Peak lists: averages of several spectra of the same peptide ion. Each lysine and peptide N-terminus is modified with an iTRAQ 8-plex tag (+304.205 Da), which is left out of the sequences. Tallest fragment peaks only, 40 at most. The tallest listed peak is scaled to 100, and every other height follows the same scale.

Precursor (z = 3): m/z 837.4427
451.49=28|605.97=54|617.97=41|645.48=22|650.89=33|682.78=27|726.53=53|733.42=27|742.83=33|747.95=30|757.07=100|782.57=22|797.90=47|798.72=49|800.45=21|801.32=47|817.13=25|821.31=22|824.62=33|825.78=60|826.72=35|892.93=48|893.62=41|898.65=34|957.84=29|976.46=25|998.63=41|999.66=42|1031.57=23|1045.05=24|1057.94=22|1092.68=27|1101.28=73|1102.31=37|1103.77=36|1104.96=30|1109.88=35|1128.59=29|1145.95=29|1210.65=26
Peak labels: y1 (451.49) | y4 (726.53) | y6 (898.65) | y7 (999.66) | y10 2+ (650.89) | y12 2+ (757.07) | y13 2+ (821.31) | b3 (645.48) | b4 (782.57) | b6 (998.63) | b8 (1210.65) | b8 2+ (605.97) | b10 2+ (682.78) | b14 2+ (892.93) | y8-H2O (1128.59)
Peptide: LNLHSEPDGPFTGN[Deamidated]GAFK
Probability: 99%
Lower-ranked matches: none found
Formula: C99[13C]14H172N28[15N]2O34 | Theoretical neutral mass: 2509.3063 Da | Intensity explained: 40% | Bond coverage: 10 of 17 | Residues the ladder does not order: L1-L3, P7-D8, G9-P10, G13-N14, G15-F17

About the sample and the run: The sample was prepared from Arabidopsis thaliana. The method of fragmentation was CID. Fragment tolerance: 0.5 m/z.